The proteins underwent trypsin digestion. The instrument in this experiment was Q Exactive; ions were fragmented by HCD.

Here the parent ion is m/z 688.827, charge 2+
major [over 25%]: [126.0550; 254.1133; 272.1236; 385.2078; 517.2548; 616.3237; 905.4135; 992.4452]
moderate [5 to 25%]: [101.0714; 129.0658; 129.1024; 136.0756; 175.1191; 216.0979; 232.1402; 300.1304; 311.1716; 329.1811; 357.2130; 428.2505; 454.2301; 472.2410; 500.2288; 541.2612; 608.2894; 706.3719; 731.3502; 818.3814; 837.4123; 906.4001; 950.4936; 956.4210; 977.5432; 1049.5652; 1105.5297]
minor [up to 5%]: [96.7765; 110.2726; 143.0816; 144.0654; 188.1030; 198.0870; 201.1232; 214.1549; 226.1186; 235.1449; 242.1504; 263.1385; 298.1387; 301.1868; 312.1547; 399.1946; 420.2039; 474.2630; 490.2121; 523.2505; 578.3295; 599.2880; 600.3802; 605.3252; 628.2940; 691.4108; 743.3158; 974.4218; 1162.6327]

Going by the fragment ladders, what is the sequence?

In neutral form, the 2+ precursor at m/z 688.827 has a mass of 1375.639 Da.

The y ions, taken from the C-terminus, build up from water plus a proton (19.018):
y1 175.1191: +156.1013 = R
y2 232.1402: +57.0211 = G
y4 420.2039: +188.0637 = tentatively G + M, or S + T, order unknown
y5 517.2548: +97.0509 = P
y6 616.3237: +99.0689 = V
y7 731.3502: +115.0265 = D
y8 818.3814: +87.0312 = S
y9 905.4135: +87.0321 = S
y10 992.4452: +87.0317 = S
y11 1105.5297: +113.0845 = L/I
Taking the last y ion from MH+ leaves 271.12 = tentatively D + R, order unknown

Reading the b ions from the N-terminus, with a proton (1.007) as the start:
b1 144.0654: +143.0581 = T with the terminal +42.01
b2 272.1236: +128.0582 = Q
b3 385.2078: +113.0842 = L/I
b4 472.2410: +87.0332 = S

That gives [+42.0106]-TQLSSSDVP<188.0637>GR; these steps do not settle the rest. Any L could be I.

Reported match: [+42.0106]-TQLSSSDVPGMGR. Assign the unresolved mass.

188.0637 Da is GM, whose residues add up to 188.062.
Whole peptide: calculated 1375.640 Da, measured 1375.639.

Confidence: secure
Explained peaks: 101.0714 immonium Q; 144.0654 b1; 175.1191 y1; 201.1232 int LS; 214.1549 int QL-28; 232.1402 y2; 242.1504 int QL; 254.1133 b2-18; 272.1236 b2; 312.1547 int DVP; 357.2130 a3; 385.2078 b3; 420.2039 y4; 454.2301 b4-18; 472.2410 b4; 500.2288 y5-17; 517.2548 y5; 541.2612 b5-18; 608.2894 y12-18^2; 616.3237 y6; 628.2940 b6-18; 731.3502 y7; 743.3158 b7-18; 818.3814 y8; 905.4135 y9; 992.4452 y10; 1105.5297 y11
Probable second peptide in the scan: NTLVIMTSNIGSK [z=2] - 216.0979 b2; 329.1811 b3; 428.2505 b4; 605.3252 y6; 706.3719 y7; 837.4123 y8; 950.4936 y9; 1049.5652 y10